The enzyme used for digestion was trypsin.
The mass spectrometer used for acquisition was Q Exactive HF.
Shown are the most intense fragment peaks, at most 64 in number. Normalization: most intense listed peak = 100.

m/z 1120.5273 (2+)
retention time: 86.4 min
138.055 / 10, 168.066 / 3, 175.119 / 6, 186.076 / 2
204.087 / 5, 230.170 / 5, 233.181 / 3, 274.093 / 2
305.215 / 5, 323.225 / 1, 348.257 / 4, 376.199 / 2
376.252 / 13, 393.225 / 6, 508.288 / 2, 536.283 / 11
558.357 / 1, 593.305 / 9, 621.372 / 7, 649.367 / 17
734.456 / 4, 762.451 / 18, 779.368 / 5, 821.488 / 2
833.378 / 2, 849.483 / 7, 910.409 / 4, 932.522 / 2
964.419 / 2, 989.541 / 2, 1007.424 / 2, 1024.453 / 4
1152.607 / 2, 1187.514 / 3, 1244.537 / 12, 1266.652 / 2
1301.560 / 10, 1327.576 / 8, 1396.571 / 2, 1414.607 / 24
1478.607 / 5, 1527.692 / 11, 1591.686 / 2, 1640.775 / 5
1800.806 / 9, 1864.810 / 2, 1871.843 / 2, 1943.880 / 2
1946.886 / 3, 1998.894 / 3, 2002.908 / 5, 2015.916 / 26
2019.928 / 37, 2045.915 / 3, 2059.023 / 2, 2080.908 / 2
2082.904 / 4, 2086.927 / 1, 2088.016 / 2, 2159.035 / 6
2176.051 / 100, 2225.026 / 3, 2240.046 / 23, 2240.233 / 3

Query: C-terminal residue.
Arginine (R)

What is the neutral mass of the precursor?
The expression (m/z − 1.00728) × 2 evaluates to 2239.040 Da.

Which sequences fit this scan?
(tmtpro)-AC(cam)LISM(ox)GYNMGEAEFAR (confident, 99%)

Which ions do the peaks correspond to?
175.119 y1, 393.225 y3, 593.305 y5, 779.368 y7, 910.409 y8, 1024.453 y9, 1187.514 y10, 1244.537 y11, 1478.607 y13, 1591.686 y14, 1864.810 y16, 376.252 b1, 536.283 b2, 649.367 b3, 762.451 b4, 849.483 b5, 376.199 y3-NH3, 1007.424 y9-NH3, 1327.576 y12-CH4SO, 1414.607 y13-CH4SO, 1527.692 y14-CH4SO, 1640.775 y15-CH4SO, 1800.806 y16-CH4SO, 932.522 b6-CH4SO, 989.541 b7-CH4SO, 1152.607 b8-CH4SO, 1266.652 b9-CH4SO, 348.257 a1, 508.288 a2, 621.372 a3, 734.456 a4, 821.488 a5, 2240.046 precursor, 305.215 intact tag

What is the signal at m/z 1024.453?
The annotation at m/z 1024.453 is y9, which stands for the last 9 residues (NMGEAEFAR), charge 1+.